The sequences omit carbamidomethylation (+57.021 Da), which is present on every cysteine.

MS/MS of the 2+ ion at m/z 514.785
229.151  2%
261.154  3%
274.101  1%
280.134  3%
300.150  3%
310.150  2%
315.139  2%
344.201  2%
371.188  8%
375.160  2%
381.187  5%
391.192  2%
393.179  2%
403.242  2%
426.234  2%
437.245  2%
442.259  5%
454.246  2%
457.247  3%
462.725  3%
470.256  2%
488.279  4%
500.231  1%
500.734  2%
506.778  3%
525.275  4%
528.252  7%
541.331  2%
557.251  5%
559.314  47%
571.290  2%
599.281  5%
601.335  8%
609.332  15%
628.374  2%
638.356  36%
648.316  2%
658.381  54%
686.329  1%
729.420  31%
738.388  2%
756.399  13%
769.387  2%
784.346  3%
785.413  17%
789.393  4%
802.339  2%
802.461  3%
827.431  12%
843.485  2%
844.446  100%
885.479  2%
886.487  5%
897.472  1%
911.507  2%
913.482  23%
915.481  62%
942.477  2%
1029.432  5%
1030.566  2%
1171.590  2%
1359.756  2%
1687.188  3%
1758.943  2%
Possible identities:
* IADAVAELAR [0.99]
Calculated monoisotopic mass: 1027.5662 Da | Backbone bonds with an ion: 6 of 9 | Taxon: Periconia digitata | Measured neutral mass: 1027.555 Da | Order not shown by the fragments: E7-R10
Assignments:
229.151  2% (unassigned)
261.154  3% (unassigned)
274.101  1% (unassigned)
280.134  3% (unassigned)
300.150  3% (b3+)
310.150  2% (unassigned)
315.139  2% (unassigned)
344.201  2% (unassigned)
371.188  8% (b4+)
375.160  2% (unassigned)
381.187  5% (unassigned)
391.192  2% (unassigned)
393.179  2% (unassigned)
403.242  2% (unassigned)
426.234  2% (unassigned)
437.245  2% (unassigned)
442.259  5% (a5+)
454.246  2% (unassigned)
457.247  3% (unassigned)
462.725  3% (unassigned)
470.256  2% (b5+)
488.279  4% (y4+)
500.231  1% (unassigned)
500.734  2% (unassigned)
506.778  3% (unassigned)
525.275  4% (unassigned)
528.252  7% (unassigned)
541.331  2% (unassigned)
557.251  5% (unassigned)
559.314  47% (y5+)
571.290  2% (unassigned)
599.281  5% (unassigned)
601.335  8% (unassigned)
609.332  15% (unassigned)
628.374  2% (unassigned)
638.356  36% (unassigned)
648.316  2% (unassigned)
658.381  54% (y6+)
686.329  1% (unassigned)
729.420  31% (y7+)
738.388  2% (unassigned)
756.399  13% (unassigned)
769.387  2% (unassigned)
784.346  3% (unassigned)
785.413  17% (unassigned)
789.393  4% (unassigned)
802.339  2% (unassigned)
802.461  3% (unassigned)
827.431  12% (unassigned)
843.485  2% (unassigned)
844.446  100% (y8+)
885.479  2% (unassigned)
886.487  5% (unassigned)
897.472  1% (y9-H2O+)
911.507  2% (unassigned)
913.482  23% (unassigned)
915.481  62% (y9+)
942.477  2% (unassigned)
1029.432  5% (unassigned)
1030.566  2% (unassigned)
1171.590  2% (unassigned)
1359.756  2% (unassigned)
1687.188  3% (unassigned)
1758.943  2% (unassigned)
Likely interfering peptide: SDAFTAHAPL (2+, m/z 515.25): y2+ = 229.151, b3+ = 274.101, y4+ = 437.245, y6+ = 609.332, y7+ = 756.399, y8+ = 827.431

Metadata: Taxonomy: Periconia digitata. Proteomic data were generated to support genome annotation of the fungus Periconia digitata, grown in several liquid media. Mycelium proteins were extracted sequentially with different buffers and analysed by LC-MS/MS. Recorded for this sample: strain: Y3 (CNCM I-4278); material: mycelium. Protein digestion was performed with trypsin. Acquisition was done on timsTOF Pro.